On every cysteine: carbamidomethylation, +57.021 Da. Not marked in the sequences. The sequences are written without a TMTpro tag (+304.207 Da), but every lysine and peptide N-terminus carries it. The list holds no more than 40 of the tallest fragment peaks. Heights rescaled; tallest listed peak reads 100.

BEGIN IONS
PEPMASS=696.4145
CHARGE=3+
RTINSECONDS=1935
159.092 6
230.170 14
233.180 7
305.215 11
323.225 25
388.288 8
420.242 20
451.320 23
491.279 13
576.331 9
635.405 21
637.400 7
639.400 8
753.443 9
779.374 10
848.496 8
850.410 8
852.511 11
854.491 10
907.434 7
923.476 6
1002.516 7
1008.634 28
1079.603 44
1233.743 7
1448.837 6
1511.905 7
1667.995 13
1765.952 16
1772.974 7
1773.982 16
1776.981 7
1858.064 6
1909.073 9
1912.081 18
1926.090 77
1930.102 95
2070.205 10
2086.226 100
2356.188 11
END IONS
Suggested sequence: DGVKPQTNSTK, secure
Calculated monoisotopic mass: 2086.2204 Da
Explained intensity: 27%
Bonds covered: 7 of 10
Organism: Rattus norvegicus
Neutral mass: 2086.222 Da
Termini: one end was not made by the enzyme
Ions assigned: 305.215 (cleaved tag) | 420.242 (b1) | 451.320 (y1) | 576.331 (b3) | 639.400 (y3) | 753.443 (y4) | 854.491 (y5) | 1008.634 (b4) | 1079.603 (y7) | 1233.743 (b6) | 1448.837 (b8) | 1511.905 (y8) | 1667.995 (y10)

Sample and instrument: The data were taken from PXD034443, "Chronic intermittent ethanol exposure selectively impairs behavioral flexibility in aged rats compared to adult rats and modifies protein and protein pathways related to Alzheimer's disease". In terms of species, the sample is from Rattus norvegicus. The sample: material: hippocampus; time: aged (70 weeks old at start); tmt mix: ethanol gavage and water gavage rats; fraction: 8. Peptides were generated by digestion with trypsin. MS instrument: Q Exactive HF.